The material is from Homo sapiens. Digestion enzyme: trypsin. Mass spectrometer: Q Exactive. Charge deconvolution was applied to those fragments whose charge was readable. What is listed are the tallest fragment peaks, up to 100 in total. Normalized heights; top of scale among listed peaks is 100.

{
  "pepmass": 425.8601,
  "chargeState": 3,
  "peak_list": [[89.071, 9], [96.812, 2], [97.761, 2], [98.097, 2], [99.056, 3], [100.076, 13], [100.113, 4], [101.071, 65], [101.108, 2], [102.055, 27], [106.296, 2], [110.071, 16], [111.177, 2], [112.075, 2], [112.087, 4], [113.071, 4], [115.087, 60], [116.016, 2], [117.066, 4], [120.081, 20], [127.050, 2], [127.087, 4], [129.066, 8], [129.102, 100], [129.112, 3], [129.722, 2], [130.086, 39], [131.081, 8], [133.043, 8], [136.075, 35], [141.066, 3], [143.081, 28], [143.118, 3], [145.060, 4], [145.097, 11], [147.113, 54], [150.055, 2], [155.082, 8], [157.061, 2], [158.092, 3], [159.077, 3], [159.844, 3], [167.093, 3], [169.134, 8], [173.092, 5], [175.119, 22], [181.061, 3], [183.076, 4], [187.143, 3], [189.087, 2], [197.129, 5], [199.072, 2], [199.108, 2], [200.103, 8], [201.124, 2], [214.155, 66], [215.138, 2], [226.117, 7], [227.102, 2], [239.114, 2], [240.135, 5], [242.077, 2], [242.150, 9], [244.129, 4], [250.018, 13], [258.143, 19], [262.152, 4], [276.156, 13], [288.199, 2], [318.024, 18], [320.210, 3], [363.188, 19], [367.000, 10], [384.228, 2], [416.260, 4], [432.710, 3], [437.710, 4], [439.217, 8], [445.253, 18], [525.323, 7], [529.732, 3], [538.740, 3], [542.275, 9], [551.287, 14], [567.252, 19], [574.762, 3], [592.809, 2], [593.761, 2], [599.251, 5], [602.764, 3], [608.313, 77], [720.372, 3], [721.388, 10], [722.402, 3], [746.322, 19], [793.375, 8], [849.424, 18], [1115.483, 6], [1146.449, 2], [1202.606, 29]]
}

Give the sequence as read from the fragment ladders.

Precursor at m/z 425.8601 and 3+, hence neutral mass 1274.558 Da.

y ladder, starting at 19.018 for water plus a proton, read from the C-terminus:
y1 147.113: +128.095 = K
y2 276.156: +129.043 = E
y3 439.217: +163.061 = Y
y4 599.251: +160.034 = C(+57.02)
y5 746.322: +147.071 = F
Last y ion to whole peptide (MH+): 529.24 = an unread stretch

b series (read from the N-terminus; start 1.007, a proton):
b2 143.081: +142.074 = a gap consistent with A + A
b3 200.103: +57.022 = G

From b 200.103, y 746.322 and the neutral mass: 330.15 = an unread stretch

Sequence with mass gaps: [gap 142.074]G[gap 330.15]FC(+57.02)YEK.

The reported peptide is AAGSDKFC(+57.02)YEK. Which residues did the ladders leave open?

142.074: AA, 142.074 by calculation
330.15: SDK, 330.154 by calculation
Calculated mass 1274.560 Da; observed 1274.558 Da.

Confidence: 99%
Identified fragments:
mz,ion
129.102,y1-H2O+
115.087,a2+
147.113,y1+
130.086,y1-NH3+
136.075,Imm-Y
143.081,b2+
102.055,Imm-E
120.081,Imm-F
746.322,y5+
258.143,y2-H2O+
567.252,y9++
276.156,y2+
133.043,Imm-C(cam)
200.103,b3+
439.217,y3+
1115.483,y9-H2O+
599.251,y4+
437.710,y6++
529.732,y8-H2O++
602.764,y10++
538.740,y8++
101.108,Imm-K
593.761,y10-H2O++